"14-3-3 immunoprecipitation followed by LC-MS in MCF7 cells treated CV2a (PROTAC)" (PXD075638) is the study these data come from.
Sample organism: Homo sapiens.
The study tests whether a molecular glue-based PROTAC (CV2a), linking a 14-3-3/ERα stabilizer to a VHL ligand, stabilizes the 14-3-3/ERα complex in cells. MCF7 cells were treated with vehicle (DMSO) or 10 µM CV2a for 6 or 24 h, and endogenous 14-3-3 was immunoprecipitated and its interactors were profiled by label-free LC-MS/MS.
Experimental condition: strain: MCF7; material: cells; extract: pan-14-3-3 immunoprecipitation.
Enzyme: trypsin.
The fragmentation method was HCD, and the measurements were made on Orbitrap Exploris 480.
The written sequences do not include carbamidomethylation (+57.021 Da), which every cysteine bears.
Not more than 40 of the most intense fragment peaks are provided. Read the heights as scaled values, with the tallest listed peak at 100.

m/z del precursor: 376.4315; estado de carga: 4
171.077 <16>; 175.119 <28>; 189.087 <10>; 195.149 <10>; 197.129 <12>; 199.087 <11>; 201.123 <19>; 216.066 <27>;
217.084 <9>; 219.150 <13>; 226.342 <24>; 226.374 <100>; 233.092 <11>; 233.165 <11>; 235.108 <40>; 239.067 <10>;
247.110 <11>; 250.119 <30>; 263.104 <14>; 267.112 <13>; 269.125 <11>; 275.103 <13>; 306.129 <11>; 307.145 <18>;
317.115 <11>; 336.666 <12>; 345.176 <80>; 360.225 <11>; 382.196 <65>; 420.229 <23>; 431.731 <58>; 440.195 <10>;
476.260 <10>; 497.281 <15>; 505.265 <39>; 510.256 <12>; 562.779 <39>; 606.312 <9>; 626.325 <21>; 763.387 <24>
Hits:
* NYTDFVHEHNVK | very strong, 99%
Precursor error: +1.3 ppm; Explained intensity: 33%; Bond coverage: 7 of 11; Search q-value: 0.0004; Protein's organism: Homo sapiens; Neutral mass: 1501.697 Da
Fragment annotation:
ion	m/z
a2	250.119
y3	360.225
y6(2+)	382.196
y7(2+)	431.731
y4	497.281
y8(2+)	505.265
y9(2+)	562.779
y5	626.325
y6	763.387